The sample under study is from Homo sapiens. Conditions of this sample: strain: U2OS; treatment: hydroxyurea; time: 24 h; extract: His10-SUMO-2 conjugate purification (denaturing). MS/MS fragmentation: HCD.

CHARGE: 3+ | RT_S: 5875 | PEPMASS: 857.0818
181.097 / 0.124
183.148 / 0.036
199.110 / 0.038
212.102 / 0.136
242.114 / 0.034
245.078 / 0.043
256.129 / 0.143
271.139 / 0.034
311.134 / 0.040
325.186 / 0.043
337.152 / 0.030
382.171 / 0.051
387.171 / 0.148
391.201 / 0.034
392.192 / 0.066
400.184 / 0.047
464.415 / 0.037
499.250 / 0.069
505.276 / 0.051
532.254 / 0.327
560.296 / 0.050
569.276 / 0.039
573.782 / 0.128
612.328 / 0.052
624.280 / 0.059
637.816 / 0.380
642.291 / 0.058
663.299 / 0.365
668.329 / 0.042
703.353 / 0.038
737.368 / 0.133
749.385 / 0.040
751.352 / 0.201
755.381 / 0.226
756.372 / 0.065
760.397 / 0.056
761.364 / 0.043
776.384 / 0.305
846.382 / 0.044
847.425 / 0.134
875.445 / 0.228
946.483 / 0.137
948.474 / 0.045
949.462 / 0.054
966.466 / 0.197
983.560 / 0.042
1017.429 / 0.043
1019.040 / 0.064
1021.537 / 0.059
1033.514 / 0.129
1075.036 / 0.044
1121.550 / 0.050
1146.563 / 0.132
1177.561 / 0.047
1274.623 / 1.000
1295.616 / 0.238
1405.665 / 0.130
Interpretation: PASMPGTLPNPTMPGSSAVLMPMER (confidence 99%)
PTMs: none | Monoisotopic mass: 2568.2209 Da | Share of listed intensity explained: 74% | Cleavages seen: 14 of 24 | Taxon: Homo sapiens | Neutral mass: 2568.224 Da | Order not fixed by the main ion series: P1-S3, P5-T7, P9-N10, P11-T12, G15-S16, P22-R25
Annotated peaks: {"y(4)": 532.254, "y(5)": 663.299, "y(6)": 776.384, "y(7)": 875.445, "y(8)": 946.483, "y(9)": 1033.514, "y(11)": 1177.561, "y(12)": 1274.623, "y(12)(2+)": 637.816, "y(13)": 1405.665, "b(3)": 256.129, "b(4)": 387.171, "b(7)": 642.291, "b(8)": 755.381, "b(10)": 966.466, "b(13)": 1295.616, "b(7)-18": 624.280, "b(8)-18": 737.368, "b(10)-18": 948.474, "b(12)-18": 1146.563, "internal PT-18": 181.097, "internal PT": 199.110, "internal PN": 212.102, "internal PGS": 242.114, "internal LPN": 325.186, "internal PGSSA": 400.184, "internal PGSSAV": 499.250}